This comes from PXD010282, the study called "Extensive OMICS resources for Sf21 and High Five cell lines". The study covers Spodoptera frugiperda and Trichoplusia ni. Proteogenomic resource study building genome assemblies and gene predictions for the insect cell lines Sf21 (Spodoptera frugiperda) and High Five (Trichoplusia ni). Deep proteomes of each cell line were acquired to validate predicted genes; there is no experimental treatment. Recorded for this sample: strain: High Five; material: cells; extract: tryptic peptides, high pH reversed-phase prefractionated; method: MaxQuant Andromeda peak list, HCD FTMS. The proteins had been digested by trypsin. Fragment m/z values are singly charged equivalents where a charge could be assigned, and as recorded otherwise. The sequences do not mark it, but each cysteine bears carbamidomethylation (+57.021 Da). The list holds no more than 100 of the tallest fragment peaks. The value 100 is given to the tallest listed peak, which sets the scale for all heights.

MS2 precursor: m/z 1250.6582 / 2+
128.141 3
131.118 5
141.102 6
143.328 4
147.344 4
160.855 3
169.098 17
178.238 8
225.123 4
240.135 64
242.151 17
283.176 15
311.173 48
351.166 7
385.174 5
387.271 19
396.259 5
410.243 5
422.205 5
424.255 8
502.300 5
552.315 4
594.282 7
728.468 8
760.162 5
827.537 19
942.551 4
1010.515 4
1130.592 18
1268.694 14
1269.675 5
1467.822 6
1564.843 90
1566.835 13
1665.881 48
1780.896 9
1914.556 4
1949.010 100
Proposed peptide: LQPAAAPADTPAQYYDVLLDLVR - 0.99
PTMs: none
Molecular formula: C114H178N28O35
Theoretical neutral mass: 2499.3009 Da
Intensity explained: 79%
Order not shown by the fragments: L1-Q2, P3-A4, P7-A8, P11-Q13, Y14-D16, L21-R23
Peak identities:
mz,ion
141.102,int(PA-CO)
169.098,int(PA)
225.123,b2-NH3
240.135,int(PAA)
242.151,b2
311.173,int(PAAA)
385.174,int(PADT)
387.271,y3
410.243,b4
502.300,y4
552.315,b6
728.468,y6
827.537,y7
1010.515,y18^2
1268.694,y10
1564.843,y13
1665.881,y14
1780.896,y15
1949.010,y17